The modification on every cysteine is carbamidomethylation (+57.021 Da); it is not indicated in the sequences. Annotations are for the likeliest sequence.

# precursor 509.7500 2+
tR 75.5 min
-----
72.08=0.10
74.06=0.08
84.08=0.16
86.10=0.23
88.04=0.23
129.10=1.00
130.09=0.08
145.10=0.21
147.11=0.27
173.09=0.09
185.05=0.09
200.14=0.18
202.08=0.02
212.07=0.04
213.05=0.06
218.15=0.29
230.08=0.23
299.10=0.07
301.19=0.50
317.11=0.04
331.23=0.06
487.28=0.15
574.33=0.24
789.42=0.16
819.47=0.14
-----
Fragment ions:
immonium K-NH3: 84.08
immonium L/I: 86.10
a1: 88.04
y1-H2O: 129.10
y1-NH3: 130.09
y1: 147.11
y2-H2O: 200.14
a2: 202.08
b2-H2O: 212.07
b2-NH3: 213.05
y2: 218.15
b2: 230.08
b3-H2O: 299.10
b3: 317.11
y3: 331.23
y5: 574.33
y7: 789.42
Candidate peptides:
  DNSQGWIAK - high
Formula: C44H67N13O15; Calculated monoisotopic mass: 1017.4880 Da; Matched intensity: 71%; Backbone bonds with an ion: 6 of 8; Neutral mass: 1017.485 Da

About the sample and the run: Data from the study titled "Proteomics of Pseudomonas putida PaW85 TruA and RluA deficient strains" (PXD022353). The sample originates from Pseudomonas putida KT2440. Sample details: strain: PaW85 (KT2440 isogenic); material: whole cells; genotype: truA deletion; medium: M9 glucose + casamino acids; time: mid-log phase. Protein cleavage by trypsin. MS used: LTQ Orbitrap XL.